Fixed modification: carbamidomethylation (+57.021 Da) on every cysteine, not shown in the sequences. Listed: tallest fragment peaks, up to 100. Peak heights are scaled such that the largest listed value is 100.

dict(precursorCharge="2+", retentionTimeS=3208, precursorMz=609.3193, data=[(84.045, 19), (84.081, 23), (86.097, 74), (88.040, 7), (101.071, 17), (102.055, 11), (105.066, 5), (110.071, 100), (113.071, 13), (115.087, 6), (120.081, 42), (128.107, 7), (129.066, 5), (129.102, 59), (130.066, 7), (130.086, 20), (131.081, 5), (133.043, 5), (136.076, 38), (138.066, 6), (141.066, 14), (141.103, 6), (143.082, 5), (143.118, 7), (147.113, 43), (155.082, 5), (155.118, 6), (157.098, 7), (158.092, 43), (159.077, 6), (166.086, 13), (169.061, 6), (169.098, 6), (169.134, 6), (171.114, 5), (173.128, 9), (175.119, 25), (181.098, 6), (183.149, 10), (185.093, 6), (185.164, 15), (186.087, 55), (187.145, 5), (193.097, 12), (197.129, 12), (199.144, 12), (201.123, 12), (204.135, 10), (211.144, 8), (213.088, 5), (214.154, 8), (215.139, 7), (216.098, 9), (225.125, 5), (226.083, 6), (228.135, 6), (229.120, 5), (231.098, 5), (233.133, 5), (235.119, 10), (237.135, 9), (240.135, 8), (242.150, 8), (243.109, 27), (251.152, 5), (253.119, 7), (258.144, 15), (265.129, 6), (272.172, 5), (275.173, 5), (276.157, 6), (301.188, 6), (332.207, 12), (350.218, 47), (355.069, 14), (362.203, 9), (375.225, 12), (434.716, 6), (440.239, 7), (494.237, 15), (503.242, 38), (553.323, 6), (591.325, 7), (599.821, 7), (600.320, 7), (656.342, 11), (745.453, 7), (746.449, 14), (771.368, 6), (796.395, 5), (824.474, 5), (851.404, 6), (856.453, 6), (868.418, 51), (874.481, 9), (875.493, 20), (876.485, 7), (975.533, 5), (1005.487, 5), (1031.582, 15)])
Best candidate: LVHPDFFSQK
Match probability: 99%
Mods: none
Precursor error: -0.0 ppm
Share of listed intensity explained: 47%
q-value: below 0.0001
Protein: Iron-sulfur cluster co-chaperone protein HscB (Hscb, Q8K3A0)
Species: Mus musculus
Assigned peaks:
147.113 → y1
275.173 → y2
362.203 → y3
656.342 → y5
771.368 → y6
868.418 → y7
434.716 → y7(2+)
1005.487 → y8
503.242 → y8(2+)
350.218 → b3
129.102 → y1-H2O
130.086 → y1-NH3
258.144 → y2-NH3
851.404 → y7-NH3
494.237 → y8-H2O(2+)
332.207 → b3-H2O
185.164 → a2
600.320 → precursor-H2O(2+)
84.045 → imm(Q-NH3)
84.081 → imm(K-NH3)
86.097 → imm(L/I)
88.040 → imm(D)
101.071 → imm(Q)
110.071 → imm(H)
120.081 → imm(F)

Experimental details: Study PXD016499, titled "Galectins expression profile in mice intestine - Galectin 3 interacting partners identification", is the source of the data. The sample material stems from Mus musculus. Sample details: strain: C57BL/6; material: jejunum enterocytes. Digest: trypsin. These are HCD spectra.